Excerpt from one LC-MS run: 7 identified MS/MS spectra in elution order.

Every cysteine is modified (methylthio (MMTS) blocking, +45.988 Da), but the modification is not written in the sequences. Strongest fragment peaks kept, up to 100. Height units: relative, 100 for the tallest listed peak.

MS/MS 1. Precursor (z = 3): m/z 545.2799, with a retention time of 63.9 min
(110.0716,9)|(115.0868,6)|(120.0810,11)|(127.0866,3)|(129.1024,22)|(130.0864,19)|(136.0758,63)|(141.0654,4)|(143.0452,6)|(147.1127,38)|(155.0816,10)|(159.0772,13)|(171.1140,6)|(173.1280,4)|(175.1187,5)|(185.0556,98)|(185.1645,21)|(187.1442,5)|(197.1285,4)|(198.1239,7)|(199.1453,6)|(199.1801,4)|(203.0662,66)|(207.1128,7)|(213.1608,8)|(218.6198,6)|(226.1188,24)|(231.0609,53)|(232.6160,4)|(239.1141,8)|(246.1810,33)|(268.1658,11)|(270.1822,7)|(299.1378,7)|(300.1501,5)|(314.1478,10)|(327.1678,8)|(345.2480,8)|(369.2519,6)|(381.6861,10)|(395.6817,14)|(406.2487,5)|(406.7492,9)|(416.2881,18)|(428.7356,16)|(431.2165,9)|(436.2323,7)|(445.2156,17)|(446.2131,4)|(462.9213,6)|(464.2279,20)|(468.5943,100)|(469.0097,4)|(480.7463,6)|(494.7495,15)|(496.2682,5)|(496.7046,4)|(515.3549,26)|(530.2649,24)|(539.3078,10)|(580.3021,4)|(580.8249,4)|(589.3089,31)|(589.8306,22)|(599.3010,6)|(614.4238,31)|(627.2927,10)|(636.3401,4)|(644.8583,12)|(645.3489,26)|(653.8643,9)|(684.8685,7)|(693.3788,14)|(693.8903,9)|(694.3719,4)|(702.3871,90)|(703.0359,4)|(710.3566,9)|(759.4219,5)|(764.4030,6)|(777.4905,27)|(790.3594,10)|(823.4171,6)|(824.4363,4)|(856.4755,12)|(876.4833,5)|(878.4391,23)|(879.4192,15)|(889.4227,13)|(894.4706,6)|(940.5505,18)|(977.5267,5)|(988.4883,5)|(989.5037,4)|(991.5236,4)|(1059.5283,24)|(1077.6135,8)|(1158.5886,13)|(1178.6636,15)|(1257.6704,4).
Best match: DDPQTHYYVVAVVK
Confidence in the match: 0.99
Next best: none found
Fragment annotation: 147.1127 -> y1 | 246.1810 -> y2 | 345.2480 -> y3 | 173.1280 -> y3^2 | 416.2881 -> y4 | 515.3549 -> y5 | 614.4238 -> y6 | 777.4905 -> y7 | 940.5505 -> y8 | 1077.6135 -> y9 | 539.3078 -> y9^2 | 1178.6636 -> y10 | 589.8306 -> y10^2 | 653.8643 -> y11^2 | 702.3871 -> y12^2 | 468.5943 -> y12^3 | 231.0609 -> b2 | 129.1024 -> y1-H2O | 130.0864 -> y1-NH3 | 580.8249 -> y10-H2O^2 | 644.8583 -> y11-H2O^2 | 645.3489 -> y11-NH3^2 | 693.3788 -> y12-H2O^2 | 203.0662 -> a2 | 171.1140 -> int. VA | 198.1239 -> int. PQ-CO | 199.1453 -> int. VV | 226.1188 -> int. PQ | 239.1141 -> int. TH | 270.1822 -> int. VVA | 327.1678 -> int. PQT | 369.2519 -> int. VVAV | 464.2279 -> int. PQTH | 627.2927 -> int. PQTHY | 110.0716 -> immonium H | 136.0758 -> immonium Y

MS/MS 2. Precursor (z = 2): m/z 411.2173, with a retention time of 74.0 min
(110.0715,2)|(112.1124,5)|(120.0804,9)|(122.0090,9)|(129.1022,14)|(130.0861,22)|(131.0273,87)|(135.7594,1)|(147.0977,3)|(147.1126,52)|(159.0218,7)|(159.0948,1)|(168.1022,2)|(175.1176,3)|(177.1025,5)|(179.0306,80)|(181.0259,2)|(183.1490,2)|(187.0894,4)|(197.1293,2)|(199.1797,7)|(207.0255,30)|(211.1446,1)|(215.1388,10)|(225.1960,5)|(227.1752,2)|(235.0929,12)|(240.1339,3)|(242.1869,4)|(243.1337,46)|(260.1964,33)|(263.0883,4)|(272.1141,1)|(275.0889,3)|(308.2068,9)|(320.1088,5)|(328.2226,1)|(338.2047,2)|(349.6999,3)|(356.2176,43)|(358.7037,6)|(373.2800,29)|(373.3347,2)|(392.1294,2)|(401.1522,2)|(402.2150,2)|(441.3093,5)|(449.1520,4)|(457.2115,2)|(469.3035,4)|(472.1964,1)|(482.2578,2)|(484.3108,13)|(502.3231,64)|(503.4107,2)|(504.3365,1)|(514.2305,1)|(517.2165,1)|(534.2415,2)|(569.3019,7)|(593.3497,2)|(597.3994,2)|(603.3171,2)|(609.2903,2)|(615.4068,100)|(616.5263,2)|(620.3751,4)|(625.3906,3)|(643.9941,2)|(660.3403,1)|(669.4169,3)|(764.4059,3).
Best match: GCLELIK
Confidence in the match: 0.99
Next best: none found
Fragment annotation: 147.1126 -> y1 | 260.1964 -> y2 | 373.2800 -> y3 | 502.3231 -> y4 | 615.4068 -> y5 | 308.2068 -> y5^2 | 764.4059 -> y6 | 207.0255 -> b2 | 320.1088 -> b3 | 449.1520 -> b4 | 129.1022 -> y1-H2O | 130.0861 -> y1-NH3 | 242.1869 -> y2-H2O | 484.3108 -> y4-H2O | 597.3994 -> y5-H2O | 179.0306 -> a2 | 402.2150 -> precursor-H2O^2 | 199.1797 -> int. LI-CO | 215.1388 -> int. LE-CO | 227.1752 -> int. LI | 235.0929 -> int. CL-CO | 243.1337 -> int. LE | 263.0883 -> int. CL | 338.2047 -> int. LEL-H2O | 356.2176 -> int. LEL | 392.1294 -> int. CLE | 469.3035 -> int. LELI

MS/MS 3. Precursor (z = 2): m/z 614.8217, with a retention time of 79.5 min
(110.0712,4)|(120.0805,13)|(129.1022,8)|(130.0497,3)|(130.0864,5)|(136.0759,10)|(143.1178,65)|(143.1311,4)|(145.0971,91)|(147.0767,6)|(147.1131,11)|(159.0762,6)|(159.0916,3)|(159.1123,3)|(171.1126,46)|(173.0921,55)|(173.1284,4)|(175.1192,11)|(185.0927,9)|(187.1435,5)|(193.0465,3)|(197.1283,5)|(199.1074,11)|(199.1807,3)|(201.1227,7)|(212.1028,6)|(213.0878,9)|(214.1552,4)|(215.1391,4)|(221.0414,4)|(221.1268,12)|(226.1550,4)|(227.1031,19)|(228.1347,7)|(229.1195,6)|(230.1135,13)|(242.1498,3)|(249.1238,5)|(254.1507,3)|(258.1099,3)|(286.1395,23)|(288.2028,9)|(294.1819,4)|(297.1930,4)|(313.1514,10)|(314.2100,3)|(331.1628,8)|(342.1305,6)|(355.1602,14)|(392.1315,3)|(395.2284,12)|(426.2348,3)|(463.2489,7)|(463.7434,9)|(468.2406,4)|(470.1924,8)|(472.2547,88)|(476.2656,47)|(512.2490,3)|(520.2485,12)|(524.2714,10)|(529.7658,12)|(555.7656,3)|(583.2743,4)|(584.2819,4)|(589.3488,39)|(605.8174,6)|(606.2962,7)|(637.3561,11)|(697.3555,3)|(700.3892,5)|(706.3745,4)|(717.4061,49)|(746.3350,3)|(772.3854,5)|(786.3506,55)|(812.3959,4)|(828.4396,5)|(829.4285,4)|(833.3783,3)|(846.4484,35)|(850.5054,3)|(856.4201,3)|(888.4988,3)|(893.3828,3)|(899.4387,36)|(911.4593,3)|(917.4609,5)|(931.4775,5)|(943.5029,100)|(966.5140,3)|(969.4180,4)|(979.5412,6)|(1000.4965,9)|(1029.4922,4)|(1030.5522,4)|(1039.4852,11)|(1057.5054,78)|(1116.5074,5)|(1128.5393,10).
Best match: GLDPEQLGMLR
Confidence in the match: 0.99
Next best: none found
Fragment annotation: 175.1192 -> y1 | 288.2028 -> y2 | 476.2656 -> y4 | 589.3488 -> y5 | 717.4061 -> y6 | 846.4484 -> y7 | 943.5029 -> y8 | 472.2547 -> y8^2 | 529.7658 -> y9^2 | 171.1126 -> b2 | 286.1395 -> b3 | 828.4396 -> y7-H2O | 829.4285 -> y7-NH3 | 463.2489 -> y8-H2O^2 | 463.7434 -> y8-NH3^2 | 143.1178 -> a2 | 605.8174 -> precursor-H2O^2 | 185.0927 -> int. DP-CO | 199.1074 -> int. PE-CO | 201.1227 -> int. LD-CO | 213.0878 -> int. DP | 214.1552 -> int. QL-CO | 227.1031 -> int. PE | 229.1195 -> int. LD | 230.1135 -> int. EQ-CO | 242.1498 -> int. QL | 258.1099 -> int. EQ | 342.1305 -> int. DPE | 355.1602 -> int. PEQ

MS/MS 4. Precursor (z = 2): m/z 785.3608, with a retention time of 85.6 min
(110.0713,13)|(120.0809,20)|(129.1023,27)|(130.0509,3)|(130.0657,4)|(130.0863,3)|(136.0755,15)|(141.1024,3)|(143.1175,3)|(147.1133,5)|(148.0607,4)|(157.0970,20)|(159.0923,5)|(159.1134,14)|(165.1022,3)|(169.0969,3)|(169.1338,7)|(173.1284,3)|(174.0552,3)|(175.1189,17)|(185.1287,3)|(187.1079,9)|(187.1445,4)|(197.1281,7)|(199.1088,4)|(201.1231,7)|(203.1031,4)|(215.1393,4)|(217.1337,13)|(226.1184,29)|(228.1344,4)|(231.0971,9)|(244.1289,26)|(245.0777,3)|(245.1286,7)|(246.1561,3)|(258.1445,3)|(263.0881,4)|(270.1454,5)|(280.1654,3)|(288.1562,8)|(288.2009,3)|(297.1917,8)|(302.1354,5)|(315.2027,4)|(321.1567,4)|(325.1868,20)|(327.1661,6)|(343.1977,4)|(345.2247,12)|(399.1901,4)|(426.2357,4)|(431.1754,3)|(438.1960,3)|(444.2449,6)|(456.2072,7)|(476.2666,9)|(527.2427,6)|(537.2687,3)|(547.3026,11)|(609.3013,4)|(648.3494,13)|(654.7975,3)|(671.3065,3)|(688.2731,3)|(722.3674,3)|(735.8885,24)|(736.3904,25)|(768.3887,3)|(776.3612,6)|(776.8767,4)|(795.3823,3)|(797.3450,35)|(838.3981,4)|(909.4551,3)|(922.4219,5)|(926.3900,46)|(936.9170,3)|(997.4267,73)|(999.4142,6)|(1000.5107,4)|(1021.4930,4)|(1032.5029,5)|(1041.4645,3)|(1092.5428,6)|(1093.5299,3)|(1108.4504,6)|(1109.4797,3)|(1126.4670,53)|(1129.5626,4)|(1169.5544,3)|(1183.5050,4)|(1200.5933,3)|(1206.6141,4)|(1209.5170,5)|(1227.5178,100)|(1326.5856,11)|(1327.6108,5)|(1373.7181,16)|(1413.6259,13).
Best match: GVSVTEAECTAMGLR
Confidence in the match: 0.99
Next best: none found
Fragment annotation: 175.1189 -> y1 | 288.2009 -> y2 | 345.2247 -> y3 | 476.2666 -> y4 | 547.3026 -> y5 | 648.3494 -> y6 | 797.3450 -> y7 | 926.3900 -> y8 | 997.4267 -> y9 | 1126.4670 -> y10 | 1227.5178 -> y11 | 1326.5856 -> y12 | 1413.6259 -> y13 | 157.0970 -> b2 | 244.1289 -> b3 | 343.1977 -> b4 | 444.2449 -> b5 | 1108.4504 -> y10-H2O | 1209.5170 -> y11-H2O | 654.7975 -> y12-H2O^2 | 226.1184 -> b3-H2O | 325.1868 -> b4-H2O | 426.2357 -> b5-H2O | 129.1023 -> a2 | 315.2027 -> a4 | 159.1134 -> int. VS-CO | 169.0969 -> int. VS-H2O | 173.1284 -> int. VT-CO | 187.1079 -> int. VS | 201.1231 -> int. VT | 203.1031 -> int. TE-CO | 231.0971 -> int. TE | 270.1454 -> int. SVT-H2O | 288.1562 -> int. SVT | 302.1354 -> int. TEA | 431.1754 -> int. TEAE

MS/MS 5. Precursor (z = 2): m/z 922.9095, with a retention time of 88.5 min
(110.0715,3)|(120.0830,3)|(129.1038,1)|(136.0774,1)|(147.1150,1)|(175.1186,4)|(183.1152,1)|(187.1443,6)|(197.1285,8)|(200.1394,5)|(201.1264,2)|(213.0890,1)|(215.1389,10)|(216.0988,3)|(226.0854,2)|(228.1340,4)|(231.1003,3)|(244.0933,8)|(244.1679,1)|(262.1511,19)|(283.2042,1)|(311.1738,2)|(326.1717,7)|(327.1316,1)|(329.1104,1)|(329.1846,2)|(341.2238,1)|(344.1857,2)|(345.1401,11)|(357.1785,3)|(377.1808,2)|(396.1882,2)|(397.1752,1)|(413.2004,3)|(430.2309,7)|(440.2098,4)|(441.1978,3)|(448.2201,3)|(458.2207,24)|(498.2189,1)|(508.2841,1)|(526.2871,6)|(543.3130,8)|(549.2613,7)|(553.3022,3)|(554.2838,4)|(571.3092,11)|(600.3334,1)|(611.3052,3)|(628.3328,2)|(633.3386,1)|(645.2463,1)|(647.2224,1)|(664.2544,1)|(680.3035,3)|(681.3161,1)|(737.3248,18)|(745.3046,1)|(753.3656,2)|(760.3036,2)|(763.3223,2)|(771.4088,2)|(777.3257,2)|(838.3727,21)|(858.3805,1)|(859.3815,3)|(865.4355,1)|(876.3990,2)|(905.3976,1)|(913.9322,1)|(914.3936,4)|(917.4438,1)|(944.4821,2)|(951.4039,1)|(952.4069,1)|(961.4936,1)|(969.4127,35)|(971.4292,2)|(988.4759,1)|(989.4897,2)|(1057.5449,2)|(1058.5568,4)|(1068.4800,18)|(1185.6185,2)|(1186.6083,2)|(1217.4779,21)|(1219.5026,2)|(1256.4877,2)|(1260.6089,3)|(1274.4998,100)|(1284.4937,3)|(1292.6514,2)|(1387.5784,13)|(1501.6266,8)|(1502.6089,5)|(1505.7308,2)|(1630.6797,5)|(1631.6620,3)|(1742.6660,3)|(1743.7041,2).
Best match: ITENIGCVMTGMTADSR
Confidence in the match: 0.99
Next best: none found
Fragment annotation: 175.1186 -> y1 | 262.1511 -> y2 | 377.1808 -> y3 | 448.2201 -> y4 | 549.2613 -> y5 | 680.3035 -> y6 | 737.3248 -> y7 | 838.3727 -> y8 | 969.4127 -> y9 | 1068.4800 -> y10 | 1217.4779 -> y11 | 1274.4998 -> y12 | 1387.5784 -> y13 | 1501.6266 -> y14 | 1630.6797 -> y15 | 215.1389 -> b2 | 344.1857 -> b3 | 458.2207 -> b4 | 571.3092 -> b5 | 628.3328 -> b6 | 777.3257 -> b7 | 876.3990 -> b8 | 951.4039 -> y9-H2O | 1256.4877 -> y12-H2O | 197.1285 -> b2-H2O | 326.1717 -> b3-H2O | 440.2098 -> b4-H2O | 441.1978 -> b4-NH3 | 553.3022 -> b5-H2O | 554.2838 -> b5-NH3 | 611.3052 -> b6-NH3 | 760.3036 -> b7-NH3 | 858.3805 -> b8-H2O | 187.1443 -> a2 | 430.2309 -> a4 | 543.3130 -> a5 | 600.3334 -> a6 | 914.3936 -> precursor-NH3^2 | 200.1394 -> int. NI-CO | 216.0988 -> int. EN-CO | 228.1340 -> int. NI | 244.0933 -> int. EN | 327.1316 -> int. TEN-H2O | 345.1401 -> int. TEN | 357.1785 -> int. ENI | 952.4069 -> y9-H2O+i

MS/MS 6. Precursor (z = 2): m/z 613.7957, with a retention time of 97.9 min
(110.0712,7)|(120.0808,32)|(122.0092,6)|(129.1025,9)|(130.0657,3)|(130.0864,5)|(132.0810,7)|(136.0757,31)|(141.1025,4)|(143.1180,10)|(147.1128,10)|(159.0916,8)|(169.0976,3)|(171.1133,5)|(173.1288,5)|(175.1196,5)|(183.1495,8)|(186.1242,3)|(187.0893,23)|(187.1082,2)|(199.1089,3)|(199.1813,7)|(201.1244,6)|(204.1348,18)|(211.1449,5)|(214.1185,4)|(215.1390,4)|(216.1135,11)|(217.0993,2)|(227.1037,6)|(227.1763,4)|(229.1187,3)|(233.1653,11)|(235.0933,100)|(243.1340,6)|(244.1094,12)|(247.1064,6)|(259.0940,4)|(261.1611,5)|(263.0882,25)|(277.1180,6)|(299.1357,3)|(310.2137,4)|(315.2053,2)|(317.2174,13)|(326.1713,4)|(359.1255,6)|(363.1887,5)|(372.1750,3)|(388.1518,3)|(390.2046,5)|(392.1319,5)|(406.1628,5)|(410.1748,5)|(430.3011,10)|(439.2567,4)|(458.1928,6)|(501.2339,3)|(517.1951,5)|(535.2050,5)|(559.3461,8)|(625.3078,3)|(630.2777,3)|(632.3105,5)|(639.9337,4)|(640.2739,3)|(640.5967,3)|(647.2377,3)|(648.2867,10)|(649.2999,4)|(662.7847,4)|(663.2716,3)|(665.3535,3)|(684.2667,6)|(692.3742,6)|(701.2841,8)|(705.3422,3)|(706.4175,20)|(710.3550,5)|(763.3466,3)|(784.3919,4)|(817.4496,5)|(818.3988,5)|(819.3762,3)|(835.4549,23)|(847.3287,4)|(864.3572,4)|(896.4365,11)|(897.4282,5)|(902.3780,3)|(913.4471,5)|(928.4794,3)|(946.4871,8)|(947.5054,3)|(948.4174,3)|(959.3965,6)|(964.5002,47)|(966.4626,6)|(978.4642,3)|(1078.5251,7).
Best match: CLEEFELLGK
Confidence in the match: 0.99
Next best: none found
Fragment annotation: 147.1128 -> y1 | 204.1348 -> y2 | 317.2174 -> y3 | 430.3011 -> y4 | 559.3461 -> y5 | 706.4175 -> y6 | 835.4549 -> y7 | 964.5002 -> y8 | 263.0882 -> b2 | 392.1319 -> b3 | 129.1025 -> y1-H2O | 130.0864 -> y1-NH3 | 186.1242 -> y2-H2O | 187.1082 -> y2-NH3 | 817.4496 -> y7-H2O | 946.4871 -> y8-H2O | 122.0092 -> a1 | 235.0933 -> a2 | 143.1180 -> int. LG-CO | 171.1133 -> int. LG | 199.1813 -> int. LL-CO | 215.1390 -> int. LE-CO | 227.1763 -> int. LL | 243.1340 -> int. LE | 259.0940 -> int. EE | 277.1180 -> int. EF | 372.1750 -> int. LEE | 388.1518 -> int. EEF-H2O | 390.2046 -> int. FEL | 406.1628 -> int. EEF | 535.2050 -> int. EEFE | 120.0808 -> immonium F

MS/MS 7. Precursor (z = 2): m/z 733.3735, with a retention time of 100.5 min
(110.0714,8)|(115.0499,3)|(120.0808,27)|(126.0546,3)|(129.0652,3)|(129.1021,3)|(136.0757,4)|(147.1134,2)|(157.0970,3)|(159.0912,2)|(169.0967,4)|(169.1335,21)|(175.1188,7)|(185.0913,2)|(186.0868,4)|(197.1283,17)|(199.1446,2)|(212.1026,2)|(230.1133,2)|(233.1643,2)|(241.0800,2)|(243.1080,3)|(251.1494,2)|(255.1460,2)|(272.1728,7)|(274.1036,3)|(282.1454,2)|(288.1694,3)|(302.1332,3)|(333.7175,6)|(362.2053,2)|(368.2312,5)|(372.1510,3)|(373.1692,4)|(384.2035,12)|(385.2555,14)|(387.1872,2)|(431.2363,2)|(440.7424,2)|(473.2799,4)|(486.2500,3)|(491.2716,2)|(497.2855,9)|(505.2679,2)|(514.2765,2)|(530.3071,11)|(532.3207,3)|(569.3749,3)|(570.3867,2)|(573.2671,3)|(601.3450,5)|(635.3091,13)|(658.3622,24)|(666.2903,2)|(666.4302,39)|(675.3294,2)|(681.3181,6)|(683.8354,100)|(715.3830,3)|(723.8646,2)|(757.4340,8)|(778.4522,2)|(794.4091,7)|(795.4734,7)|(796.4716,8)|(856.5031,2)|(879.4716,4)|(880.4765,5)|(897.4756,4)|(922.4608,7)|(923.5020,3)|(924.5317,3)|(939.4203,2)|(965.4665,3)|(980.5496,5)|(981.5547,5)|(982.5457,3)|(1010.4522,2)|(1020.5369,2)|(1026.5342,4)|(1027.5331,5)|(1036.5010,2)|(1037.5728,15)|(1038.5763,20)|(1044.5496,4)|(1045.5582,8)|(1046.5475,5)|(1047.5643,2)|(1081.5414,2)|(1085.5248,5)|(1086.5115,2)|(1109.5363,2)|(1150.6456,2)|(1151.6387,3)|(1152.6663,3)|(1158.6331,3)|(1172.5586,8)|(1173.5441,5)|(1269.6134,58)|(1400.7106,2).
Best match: VPPSYQLCFIPR
Confidence in the match: 0.99
Next best: none found
Fragment annotation: 175.1188 -> y1 | 272.1728 -> y2 | 385.2555 -> y3 | 532.3207 -> y4 | 681.3181 -> y5 | 794.4091 -> y6 | 922.4608 -> y7 | 1085.5248 -> y8 | 1172.5586 -> y9 | 1269.6134 -> y10 | 635.3091 -> y10^2 | 683.8354 -> y11^2 | 197.1283 -> b2 | 255.1460 -> y2-NH3 | 368.2312 -> y3-NH3 | 169.1335 -> a2 | 157.0970 -> int. PS-CO | 185.0913 -> int. PS | 282.1454 -> int. PPS | 573.2671 -> int. PPSYQ | 120.0808 -> immonium F | 136.0757 -> immonium Y

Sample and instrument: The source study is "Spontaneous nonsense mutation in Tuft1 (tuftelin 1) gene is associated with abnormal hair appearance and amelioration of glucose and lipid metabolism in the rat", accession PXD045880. The origin of the sample is Rattus norvegicus. The study asks how a spontaneous nonsense mutation in the Tuft1 gene, found in the BXH6 recombinant inbred rat strain, affects glucose and lipid metabolism. Liver proteomes of four wild-type and four Tuft1 mutant BXH6 rats were compared by label-free DDA proteomics. Liver powder solubilised in 1% SDS, reduced with TCEP, alkylated with MMTS, SP4 cleanup, Lys-C/trypsin digestion, C18 desalting; 50 cm C18 nanoLC, 120 min gradient, Orbitrap Exploris 480 DDA with FAIMS (-40/-60 V). Experimental condition: strain: BXH6 recombinant inbred; material: liver; genotype: Tuft1 nonsense mutant. Peptides were produced with trypsin as the protease. Setup: Orbitrap Exploris 480, HCD.